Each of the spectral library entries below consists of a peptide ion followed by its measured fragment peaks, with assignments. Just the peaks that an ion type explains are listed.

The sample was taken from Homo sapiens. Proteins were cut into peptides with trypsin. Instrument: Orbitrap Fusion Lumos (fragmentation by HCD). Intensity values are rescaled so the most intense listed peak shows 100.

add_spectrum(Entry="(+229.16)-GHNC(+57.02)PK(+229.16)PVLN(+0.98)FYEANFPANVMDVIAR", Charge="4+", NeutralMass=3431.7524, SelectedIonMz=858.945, ms2={110.07: (8, "immonium H"), 120.08: (43, "immonium F"), 136.08: (17, "immonium Y"), 175.12: (16, "y1"), 230.17: (40, "cleaved tag"), 246.16: (6, "y2"), 283.14: (12, "internal PAN"), 293.11: (7, "internal YE"), 349.67: (8, "b4 2+"), 359.24: (6, "y3"), 425.24: (6, "internal PVLN(+0.98)"), 450.26: (12, "b8 3+"), 458.31: (22, "y4"), 487.95: (10, "b9 3+"), 526.29: (25, "b10 3+"), 538.29: (7, "b3"), 543.29: (12, "y10 2+"), 575.31: (8, "b11 3+"), 576.82: (58, "b6 2+"), 672.69: (9, "b13 3+"), 674.88: (31, "b8 2+"), 698.33: (9, "b4"), 704.38: (35, "y6"), 731.42: (44, "b9 2+"), 788.94: (73, "b10 2+"), 803.44: (13, "y7"), 862.47: (36, "b11 2+"), 917.49: (31, "y8"), 944.00: (16, "b12 2+"), 988.52: (20, "y9"), 1008.52: (19, "b13 2+"), 1044.04: (18, "b14 2+"), 1068.54: (9, "y10-NH3"), 1085.57: (100, "y10"), 1101.06: (37, "b15 2+"), 1232.64: (7, "y11")})
Estimated probability: 0.99

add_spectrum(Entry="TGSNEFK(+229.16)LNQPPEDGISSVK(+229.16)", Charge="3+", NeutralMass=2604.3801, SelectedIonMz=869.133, ms2={230.17: (95, "cleaved tag"), 376.28: (67, "y1"), 439.18: (25, "internal PPED"), 475.35: (20, "y2"), 562.37: (24, "y3"), 580.82: (24, "y9 2+"), 581.32: (28, "y9 2+ isotope"), 629.35: (100, "y10 2+"), 649.41: (82, "y4"), 819.52: (51, "y6"), 934.55: (33, "y7"), 993.53: (43, "b7"), 1106.61: (33, "b8"), 1160.64: (37, "y9"), 1220.63: (26, "b9"), 1221.64: (28, "b9 isotope"), 1257.69: (66, "y10")})
Estimated probability: 0.99

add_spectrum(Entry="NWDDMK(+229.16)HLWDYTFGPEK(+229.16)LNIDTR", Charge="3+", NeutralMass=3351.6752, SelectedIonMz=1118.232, ms2={110.07: (10, "immonium H"), 120.08: (4, "immonium F"), 136.08: (4, "immonium Y"), 158.09: (3, "y1-NH3"), 159.09: (5, "immonium W"), 175.12: (12, "y1"), 230.17: (29, "cleaved tag"), 259.14: (3, "y2-NH3"), 273.13: (7, "a2"), 276.17: (100, "y2"), 301.13: (3, "b2"), 531.18: (3, "b4"), 578.78: (10, "b7 2+"), 618.32: (5, "y5"), 635.32: (9, "b8 2+"), 657.88: (5, "y9 2+"), 686.39: (9, "y10 2+"), 728.36: (5, "b9 2+"), 731.41: (4, "y6"), 759.92: (6, "y11 2+"), 785.87: (13, "b10 2+"), 810.45: (6, "y12 2+"), 891.99: (16, "y13 2+"), 908.92: (5, "b12-H2O 2+"), 909.43: (8, "b12-H2O 2+ isotope"), 991.48: (4, "a6"), 1002.46: (4, "b6-NH3"), 1019.50: (12, "b6"), 1042.52: (5, "y15 2+"), 1112.56: (20, "parent-NH3 3+"), 1128.54: (4, "a7"), 1156.55: (9, "b7"), 1269.62: (6, "b8"), 1371.78: (7, "y10"), 1518.82: (4, "y11"), 1570.73: (6, "b10")})
Estimated probability: 0.99

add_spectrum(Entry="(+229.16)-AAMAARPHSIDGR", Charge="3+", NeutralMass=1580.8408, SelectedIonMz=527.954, ms2={110.07: (3, "immonium H"), 112.09: (3, "immonium R-NH3"), 157.11: (2, "y1-H2O"), 158.09: (7, "y1-NH3"), 175.12: (9, "y1"), 207.12: (4, "internal PH-CO"), 215.11: (7, "y2-NH3"), 230.17: (14, "cleaved tag"), 232.14: (100, "y2"), 235.12: (11, "internal PH"), 273.21: (4, "a1"), 274.12: (1, "internal AMA"), 301.21: (9, "b1"), 330.14: (2, "y3-NH3"), 333.67: (2, "y6-H2O 2+"), 342.68: (5, "y6 2+"), 344.25: (2, "a2"), 347.17: (2, "y3"), 372.25: (10, "b2"), 382.20: (2, "y7-H2O 2+"), 391.20: (5, "y7 2+"), 401.23: (17, "b6 2+"), 453.21: (1, "internal HSID"), 460.25: (2, "y4"), 475.29: (2, "a3"), 503.28: (14, "b3"), 509.78: (4, "b8-NH3 2+"), 518.29: (9, "b8 2+"), 521.95: (3, "parent-H2O 3+"), 522.28: (15, "parent-NH3 3+"), 546.33: (2, "a4"), 547.28: (16, "y5"), 550.26: (4, "internal PHSID"), 552.80: (3, "b9-H2O 2+"), 553.30: (4, "b9-NH3 2+"), 561.81: (7, "b9 2+"), 574.32: (17, "b4"), 605.81: (2, "y11 2+"), 618.35: (5, "b10 2+"), 641.33: (5, "y12 2+"), 645.35: (10, "b5"), 666.86: (2, "b11-H2O 2+"), 667.35: (7, "b11-NH3 2+"), 675.86: (65, "b11 2+"), 684.34: (6, "y6"), 704.37: (8, "b12 2+"), 763.39: (3, "y7-H2O"), 764.36: (2, "y7-NH3"), 781.39: (32, "y7"), 784.43: (14, "b6-NH3"), 881.48: (1, "b7-NH3"), 920.47: (3, "y8-NH3"), 991.51: (3, "y9-NH3"), 1062.54: (4, "y10-NH3"), 1193.58: (7, "y11-NH3"), 1194.59: (7, "y11-NH3 isotope"), 1195.59: (9, "y11-NH3 2nd isotope")})
Estimated probability: 0.99